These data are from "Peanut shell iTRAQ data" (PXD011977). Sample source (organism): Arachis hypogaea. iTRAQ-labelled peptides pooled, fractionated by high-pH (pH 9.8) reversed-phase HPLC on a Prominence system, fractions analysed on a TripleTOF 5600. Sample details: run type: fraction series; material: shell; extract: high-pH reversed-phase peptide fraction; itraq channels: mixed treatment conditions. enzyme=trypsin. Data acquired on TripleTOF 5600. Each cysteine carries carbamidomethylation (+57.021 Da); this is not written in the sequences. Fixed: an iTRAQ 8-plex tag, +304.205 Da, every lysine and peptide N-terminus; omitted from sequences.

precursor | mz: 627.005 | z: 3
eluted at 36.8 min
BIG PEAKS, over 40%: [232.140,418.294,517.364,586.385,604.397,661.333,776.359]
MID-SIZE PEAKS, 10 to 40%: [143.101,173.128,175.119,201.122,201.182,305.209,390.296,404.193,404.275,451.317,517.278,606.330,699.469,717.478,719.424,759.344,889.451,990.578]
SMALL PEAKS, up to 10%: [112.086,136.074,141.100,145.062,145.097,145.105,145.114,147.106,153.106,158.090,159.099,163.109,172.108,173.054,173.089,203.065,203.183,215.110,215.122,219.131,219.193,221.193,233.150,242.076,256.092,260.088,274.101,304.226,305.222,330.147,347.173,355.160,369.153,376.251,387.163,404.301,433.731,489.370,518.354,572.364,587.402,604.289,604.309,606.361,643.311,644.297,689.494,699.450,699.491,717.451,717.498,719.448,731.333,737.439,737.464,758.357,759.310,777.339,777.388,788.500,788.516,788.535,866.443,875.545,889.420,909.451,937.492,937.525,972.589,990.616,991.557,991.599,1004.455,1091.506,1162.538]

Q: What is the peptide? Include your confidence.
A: LVSIASDIN(+0.98)GSLGDGR - firm, 99%

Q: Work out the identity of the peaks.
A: R-NH3 immonium 112.09, int(GS) 145.06, y1-NH3 158.09, int(N(+0.98)G) 173.05, int(SI-CO) 173.13, y1 175.12, int(SI) 201.12, int(SD) 203.07, y2-NH3 215.11, y2 232.14, int(N(+0.98)GS-H2O) 242.08, int(N(+0.98)GS) 260.09, y3-NH3 330.15, y3 347.17, y4-NH3 387.16, a1 390.30, y4 404.19, b1 418.29, a2 489.37, y5 517.28, b2 517.36, b3-H2O 586.39, y6 604.31, b3 604.40, y7-H2O 643.31, y7-NH3 644.30, y7 661.33, b4-H2O 699.47, b4 717.48, y8-H2O 758.36, y8 776.36, b5 788.52, b6 875.55, y9 889.45, b7 990.58, y10 1004.46, y11 1091.51, y12 1162.54

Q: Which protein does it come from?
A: E1 ubiquitin-activating enzyme (Ahy_A07g032472, A0A445C6Y4), residues 491 to 506.

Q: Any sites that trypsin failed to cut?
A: None present.